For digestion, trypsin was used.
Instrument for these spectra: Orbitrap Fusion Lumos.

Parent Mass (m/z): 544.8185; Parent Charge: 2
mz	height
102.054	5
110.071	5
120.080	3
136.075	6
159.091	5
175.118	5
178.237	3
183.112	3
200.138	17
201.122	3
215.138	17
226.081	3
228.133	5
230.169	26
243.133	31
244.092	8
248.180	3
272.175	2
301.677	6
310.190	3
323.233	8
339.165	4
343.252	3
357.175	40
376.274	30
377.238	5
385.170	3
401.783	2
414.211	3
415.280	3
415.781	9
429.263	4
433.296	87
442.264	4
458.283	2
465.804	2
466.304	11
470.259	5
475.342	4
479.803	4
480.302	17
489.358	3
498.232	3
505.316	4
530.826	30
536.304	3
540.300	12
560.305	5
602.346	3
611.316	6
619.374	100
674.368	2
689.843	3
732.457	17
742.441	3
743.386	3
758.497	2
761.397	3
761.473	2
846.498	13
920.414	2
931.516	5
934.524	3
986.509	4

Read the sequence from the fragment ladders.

The neutral mass of the precursor (m/z 544.8185, 2+) is 1087.622 Da.

y ions in order from the C-terminus, measured from water plus a proton (19.018):
y1 376.274: +357.256 = K(+229.16)
y2 433.296: +57.022 = G
y3 619.374: +186.078 = W
y4 732.457: +113.083 = L/I
y5 846.498: +114.041 = N
End of the y ladder to MH+: 242.13 = a gap consistent with E + L/I

b series, N-terminal residue first, counted from a proton (1.007):
b2 243.133: +242.126 = a gap consistent with E + L/I
b3 357.175: +114.042 = N
b4 470.259: +113.084 = L/I
Gap from the last b ion to MH+ - H2O: 600.36 = a gap of unknown composition

These steps get as far as <gap 242.126>NLWGK(+229.16), leaving the gaps open. Each L may be isoleucine.

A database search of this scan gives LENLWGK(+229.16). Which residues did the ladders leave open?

- LE: calculated 242.127, observed 242.126
The whole peptide comes to 1087.623 Da, against 1087.622 measured.

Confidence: almost certain
Interpreted peaks: 102.054 -> immonium E; 159.091 -> immonium W; 200.138 -> int. NL-CO; 215.138 -> a2+; 226.081 -> int. EN-H2O; 228.133 -> int. NL; 230.169 -> tag ion; 243.133 -> b2+; 244.092 -> int. EN; 339.165 -> b3-H2O+; 357.175 -> b3+; 376.274 -> y1+; 414.211 -> int. NLW; 433.296 -> y2+; 442.264 -> a4+; 470.259 -> b4+; 536.304 -> precursor-NH3++; 602.346 -> y3-NH3+; 619.374 -> y3+; 732.457 -> y4+; 846.498 -> y5+